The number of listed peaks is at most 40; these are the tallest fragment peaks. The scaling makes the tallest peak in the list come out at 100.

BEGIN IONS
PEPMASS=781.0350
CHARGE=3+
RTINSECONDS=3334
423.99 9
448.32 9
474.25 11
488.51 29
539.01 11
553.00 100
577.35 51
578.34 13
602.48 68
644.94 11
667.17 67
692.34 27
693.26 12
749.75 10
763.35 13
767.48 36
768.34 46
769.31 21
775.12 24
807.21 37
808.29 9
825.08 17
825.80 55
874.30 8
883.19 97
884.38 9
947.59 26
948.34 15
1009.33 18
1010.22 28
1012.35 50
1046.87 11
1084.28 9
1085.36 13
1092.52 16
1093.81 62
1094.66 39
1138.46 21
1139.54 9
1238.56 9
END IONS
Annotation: 448.32 is y4; 577.35 is y5; 692.34 is y6; 807.21 is y7; 1009.33 is y9; 1138.46 is y10; 423.99 is b3++; 488.51 is b4++; 553.00 is b5++; 602.48 is b6++; 667.17 is b7++; 768.34 is b9++; 825.80 is b10++; 883.19 is b11++; 1012.35 is b13++; 1084.28 is b15++; 947.59 is b12++ or a4; 775.12 is p-H2O+++; 578.34 is y5 iso1; 693.26 is y6 iso1; 808.29 is y7 iso1; 1139.54 is y10 iso1
Peptide call: [+229.1629]-K[+229.1629]QMEEVESDDDEESGR (almost certain)
PTMs: a TMT 6/10/11-plex tag on the N-terminus and a TMT 6/10/11-plex tag on K1; Chemical formula: C88[13C]8H155N23[15N]2O40S; Theoretical neutral mass: 2340.0793 Da; Error: +1.7 ppm; Explained intensity: 70%; Bond coverage: 11 of 15; Neutral mass: 2340.083 Da; Residues the ladder does not order: K1-M3, S8-D9, S14-G15

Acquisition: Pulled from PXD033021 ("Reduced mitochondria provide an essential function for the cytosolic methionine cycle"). The sample under study is from Paratrimastix pyriformis. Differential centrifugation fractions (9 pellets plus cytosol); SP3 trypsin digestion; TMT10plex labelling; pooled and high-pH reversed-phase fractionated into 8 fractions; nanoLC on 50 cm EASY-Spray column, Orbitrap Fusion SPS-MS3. Recorded for this sample: material: cells; tmt channels: differential centrifugation subcellular fractions (LOPIT). The protein sample was treated with trypsin for digestion. Spectra were acquired by CID fragmentation; the instrument was Orbitrap Fusion. Low-resolution MS/MS; allow 0.5 m/z on fragment masses.